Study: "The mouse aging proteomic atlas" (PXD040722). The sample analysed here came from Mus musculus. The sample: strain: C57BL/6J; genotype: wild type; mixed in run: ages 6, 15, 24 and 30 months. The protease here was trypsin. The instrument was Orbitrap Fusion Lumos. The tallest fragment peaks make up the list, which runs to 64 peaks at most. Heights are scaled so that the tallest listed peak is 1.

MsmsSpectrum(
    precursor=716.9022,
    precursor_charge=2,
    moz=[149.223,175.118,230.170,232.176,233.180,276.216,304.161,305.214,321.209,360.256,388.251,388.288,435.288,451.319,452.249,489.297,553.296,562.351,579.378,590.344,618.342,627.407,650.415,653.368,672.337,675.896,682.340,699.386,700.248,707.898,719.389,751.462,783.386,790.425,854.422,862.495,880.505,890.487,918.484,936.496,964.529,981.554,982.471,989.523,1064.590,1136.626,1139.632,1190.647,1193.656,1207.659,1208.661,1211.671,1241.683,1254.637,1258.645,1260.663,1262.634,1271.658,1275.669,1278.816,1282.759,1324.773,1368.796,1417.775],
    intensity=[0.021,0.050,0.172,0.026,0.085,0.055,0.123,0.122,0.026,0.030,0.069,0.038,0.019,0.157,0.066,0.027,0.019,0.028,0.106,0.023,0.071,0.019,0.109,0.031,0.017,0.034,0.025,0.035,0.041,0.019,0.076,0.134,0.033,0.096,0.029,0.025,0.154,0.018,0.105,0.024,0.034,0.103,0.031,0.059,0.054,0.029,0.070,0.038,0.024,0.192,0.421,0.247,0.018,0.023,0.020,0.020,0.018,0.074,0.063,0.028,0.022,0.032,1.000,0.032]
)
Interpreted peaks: 305.214 cleaved tag, 451.319 y1, 452.249 b1, 489.297 b2-64, 553.296 b2, 562.351 y2-17, 579.378 y2, 618.342 b3-64, 650.415 y3, 682.340 b3, 707.898 prec-18(2+), 719.389 b4-64, 751.462 y4, 783.386 b4, 790.425 b5-64, 854.422 b5, 862.495 y5-18, 880.505 y5, 918.484 b6-64, 964.529 y6-17, 981.554 y6
Proposed peptide: [+304.2071]-M[+15.9949]TETAQK[+304.2071] (0.99)
Intensity explained: 31%
Backbone bonds with an ion: 6 of 6
Protein: F-BAR domain only protein 2 (Fcho2, Q3UQN2)
Residues: 195-201
Taxon: Mus musculus
Precursor neutral mass: 1431.790 Da